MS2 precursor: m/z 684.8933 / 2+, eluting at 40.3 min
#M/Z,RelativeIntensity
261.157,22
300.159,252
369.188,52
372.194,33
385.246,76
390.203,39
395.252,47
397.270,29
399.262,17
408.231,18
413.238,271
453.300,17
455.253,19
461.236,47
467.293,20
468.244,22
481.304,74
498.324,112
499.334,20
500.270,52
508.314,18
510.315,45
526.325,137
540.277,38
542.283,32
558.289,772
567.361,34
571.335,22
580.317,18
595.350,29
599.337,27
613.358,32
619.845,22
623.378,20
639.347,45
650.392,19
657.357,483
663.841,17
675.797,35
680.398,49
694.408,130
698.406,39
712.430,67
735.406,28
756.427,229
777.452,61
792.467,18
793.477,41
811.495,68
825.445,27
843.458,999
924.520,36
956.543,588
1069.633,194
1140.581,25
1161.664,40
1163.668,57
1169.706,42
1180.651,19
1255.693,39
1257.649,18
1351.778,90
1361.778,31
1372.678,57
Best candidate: LGELLSVVPAENK (secure, 99%)
Formula: C61H105N15O20; Intensity explained: 78%; Cleavages seen: 10 of 12; Taxon: Flavobacterium johnsoniae; Precursor neutral mass: 1367.772 Da
Labelled peaks:
261.157 → y2+
390.203 → y3+
461.236 → y4+
558.289 → y5+
657.357 → y6+
756.427 → y7+
843.458 → y8+
956.543 → y9+
1069.633 → y10+
1255.693 → y12+
300.159 → b3+
413.238 → b4+
526.325 → b5+
613.358 → b6+
712.430 → b7+
811.495 → b8+
372.194 → y3-H2O+
540.277 → y5-H2O+
639.347 → y6-H2O+
825.445 → y8-H2O+
1180.651 → y11-H2O+
508.314 → b5-H2O+
595.350 → b6-H2O+
694.408 → b7-H2O+
793.477 → b8-H2O+
385.246 → a4+
399.262 → internal LSVV

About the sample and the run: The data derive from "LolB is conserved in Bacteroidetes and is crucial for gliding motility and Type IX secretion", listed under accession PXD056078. The sample analysed here came from Flavobacterium johnsoniae. Digest: trypsin. The mass spectrometer used for acquisition was timsTOF Pro.